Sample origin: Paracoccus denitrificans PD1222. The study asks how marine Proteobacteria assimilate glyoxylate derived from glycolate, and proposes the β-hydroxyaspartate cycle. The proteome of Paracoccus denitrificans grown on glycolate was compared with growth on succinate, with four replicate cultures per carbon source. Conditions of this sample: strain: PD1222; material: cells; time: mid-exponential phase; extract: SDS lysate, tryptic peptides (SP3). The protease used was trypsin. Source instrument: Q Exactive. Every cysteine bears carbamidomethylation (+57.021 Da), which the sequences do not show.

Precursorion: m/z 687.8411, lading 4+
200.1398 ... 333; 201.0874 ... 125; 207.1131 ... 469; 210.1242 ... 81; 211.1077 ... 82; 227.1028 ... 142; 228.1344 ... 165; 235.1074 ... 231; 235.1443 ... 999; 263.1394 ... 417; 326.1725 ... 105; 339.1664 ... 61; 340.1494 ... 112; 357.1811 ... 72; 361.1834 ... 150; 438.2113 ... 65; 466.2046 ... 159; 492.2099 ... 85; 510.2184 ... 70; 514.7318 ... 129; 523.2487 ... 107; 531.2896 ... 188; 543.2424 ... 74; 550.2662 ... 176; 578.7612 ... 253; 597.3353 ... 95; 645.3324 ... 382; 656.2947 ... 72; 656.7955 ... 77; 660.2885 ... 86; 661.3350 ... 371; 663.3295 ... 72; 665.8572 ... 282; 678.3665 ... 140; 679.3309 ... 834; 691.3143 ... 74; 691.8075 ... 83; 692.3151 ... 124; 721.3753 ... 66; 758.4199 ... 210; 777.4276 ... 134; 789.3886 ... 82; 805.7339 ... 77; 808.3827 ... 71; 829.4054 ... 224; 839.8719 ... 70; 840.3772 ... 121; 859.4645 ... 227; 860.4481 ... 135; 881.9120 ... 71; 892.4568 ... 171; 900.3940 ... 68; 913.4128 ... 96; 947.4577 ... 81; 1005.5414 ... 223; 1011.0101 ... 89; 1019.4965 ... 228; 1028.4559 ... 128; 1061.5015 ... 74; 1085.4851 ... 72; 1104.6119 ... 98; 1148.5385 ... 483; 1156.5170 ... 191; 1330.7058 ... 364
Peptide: VYAGAEHPHEAQQPEVLDVKSMNAK
How sure: 90%
Next best: nothing close
PTMs: none
Chemical formula: C119H186N34O39S
Calculated mass: 2747.3337 Da
Precursor error: +0.6 ppm
Backbone bonds with an ion: 10 of 24
Protein match: Large ribosomal subunit protein uL13 (rplM, A1B6A9)
Location: 125-149
Observed mass: 2747.335 Da
Peak labels: 200.1398 is y2-H2O; 235.1443 is a2; 263.1394 is b2; 326.1725 is int(PEV); 466.2046 is int(HEAQ); 550.2662 is y5; 661.3350 is y6-NH3; 665.8572 is y12++; 678.3665 is y6; 691.3143 is int(PHEAQQ); 721.3753 is y13-NH3++; 777.4276 is y7; 805.7339 is y22+++; 829.4054 is y23+++; 892.4568 is y8; 1005.5414 is y9; 1011.0101 is y18++; 1104.6119 is y10; 1330.7058 is y12